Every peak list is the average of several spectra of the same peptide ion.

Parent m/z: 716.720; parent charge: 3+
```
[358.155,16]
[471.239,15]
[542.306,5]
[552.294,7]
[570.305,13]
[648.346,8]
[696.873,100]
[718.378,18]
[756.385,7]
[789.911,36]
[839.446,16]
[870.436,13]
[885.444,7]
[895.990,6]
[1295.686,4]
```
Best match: EDLIVWPPTVIIHNTSTGR
Est. probability: 0.90
Molecular formula: C97H154N26O29 | Stretches of unproven order: E1-L3, P8-I11, I12-R19
Interpreted peaks:
```
[358.155,16] = b3
[471.239,15] = b4
[542.306,5] = a5
[552.294,7] = b5-H2O
[570.305,13] = b5
[648.346,8] = y12 2+
[696.873,100] = y13 2+
[718.378,18] = ?
[756.385,7] = b6
[789.911,36] = y14 2+
[839.446,16] = y15 2+
[870.436,13] = ?
[885.444,7] = y8
[895.990,6] = y16 2+
[1295.686,4] = y12
```

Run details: The sample comes from Zea mays. Acquired with CID fragmentation.